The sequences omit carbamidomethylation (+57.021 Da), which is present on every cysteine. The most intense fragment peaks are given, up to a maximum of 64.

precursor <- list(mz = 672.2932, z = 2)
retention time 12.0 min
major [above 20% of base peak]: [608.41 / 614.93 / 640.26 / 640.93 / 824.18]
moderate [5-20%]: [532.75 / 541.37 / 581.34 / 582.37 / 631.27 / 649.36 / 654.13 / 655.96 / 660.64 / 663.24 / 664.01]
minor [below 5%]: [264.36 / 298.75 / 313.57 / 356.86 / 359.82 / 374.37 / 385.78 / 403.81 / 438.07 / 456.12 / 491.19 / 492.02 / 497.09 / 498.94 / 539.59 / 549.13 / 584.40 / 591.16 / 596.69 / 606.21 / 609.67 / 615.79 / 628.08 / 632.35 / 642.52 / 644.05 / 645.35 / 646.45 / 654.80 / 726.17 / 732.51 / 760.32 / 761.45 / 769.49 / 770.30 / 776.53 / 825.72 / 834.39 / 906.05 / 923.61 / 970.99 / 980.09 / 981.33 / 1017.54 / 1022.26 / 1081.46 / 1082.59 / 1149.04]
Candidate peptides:
#1 DM[Oxidation]TGVGM[Oxidation]MDAKR (confidence 50%)
#2 DM[Oxidation]TGVGMM[Oxidation]DAKR (confidence 50%)
Positional isomers that this scan does not fully resolve.
Neutral mass: 1342.572 Da
Fragment assignments, assuming the first:
| m/z | ion |
|---|---|
| 374.37 | y3+ |
| 541.37 | y10++ |
| 614.93 | y11++ |
| 663.24 | prec-H2O++ |
| 824.18 | y7+ |
| 923.61 | y8+ |
| 1081.46 | y10+ |
| 1082.59 | y10+ M+1 |

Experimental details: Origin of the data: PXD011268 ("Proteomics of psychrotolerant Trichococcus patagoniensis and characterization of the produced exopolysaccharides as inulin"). The sample was taken from Trichococcus patagoniensis. The proteins underwent trypsin digestion. Peptides were fragmented with CID and the spectra were recorded on LTQ Orbitrap. Fragments were measured at unit resolution, so match them within 0.5 m/z.